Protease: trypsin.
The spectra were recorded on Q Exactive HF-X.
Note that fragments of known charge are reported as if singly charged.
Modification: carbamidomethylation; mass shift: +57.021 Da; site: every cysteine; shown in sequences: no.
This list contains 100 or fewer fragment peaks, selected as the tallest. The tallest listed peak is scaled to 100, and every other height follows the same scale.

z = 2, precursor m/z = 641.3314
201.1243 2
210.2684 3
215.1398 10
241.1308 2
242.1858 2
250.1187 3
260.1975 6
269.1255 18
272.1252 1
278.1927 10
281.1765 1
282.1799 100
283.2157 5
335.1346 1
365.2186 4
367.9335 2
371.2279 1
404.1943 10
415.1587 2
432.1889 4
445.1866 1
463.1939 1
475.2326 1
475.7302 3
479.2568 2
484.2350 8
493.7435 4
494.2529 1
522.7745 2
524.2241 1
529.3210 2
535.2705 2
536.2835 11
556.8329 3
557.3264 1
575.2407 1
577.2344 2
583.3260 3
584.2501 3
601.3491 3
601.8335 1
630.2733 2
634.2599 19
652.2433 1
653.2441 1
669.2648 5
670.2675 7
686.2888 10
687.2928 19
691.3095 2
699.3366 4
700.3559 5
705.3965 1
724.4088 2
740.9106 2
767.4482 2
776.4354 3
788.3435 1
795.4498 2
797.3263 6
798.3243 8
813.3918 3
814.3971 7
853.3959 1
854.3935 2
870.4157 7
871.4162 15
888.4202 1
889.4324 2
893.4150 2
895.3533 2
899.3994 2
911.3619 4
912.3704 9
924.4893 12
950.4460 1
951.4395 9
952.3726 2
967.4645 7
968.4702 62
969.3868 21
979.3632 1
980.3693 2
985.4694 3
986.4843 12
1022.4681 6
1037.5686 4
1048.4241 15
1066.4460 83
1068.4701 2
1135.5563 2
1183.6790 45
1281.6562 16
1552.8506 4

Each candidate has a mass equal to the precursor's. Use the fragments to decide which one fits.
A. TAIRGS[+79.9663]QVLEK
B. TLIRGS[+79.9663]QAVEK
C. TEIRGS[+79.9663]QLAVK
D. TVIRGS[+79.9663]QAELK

TVIRGS[+79.9663]QAELK, listed as D. Matched fragment ions of the b and y series: 2 for A, 3 for B, 1 for C and 5 for D.

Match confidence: 95%
Marked peaks: 201.1243: b2, 242.1858: y2-H2O, 260.1975: y2, 371.2279: y3-H2O, 475.7302: y8-H2O^2, 724.4088: b7-H3PO4, 795.4498: b8-H3PO4, 924.4893: b9-H3PO4, 950.4460: y8-H2O, 951.4395: y8-NH3, 968.4702: y8, 1022.4681: b9, 1037.5686: b10-H3PO4, 1135.5563: b10, 1281.6562: p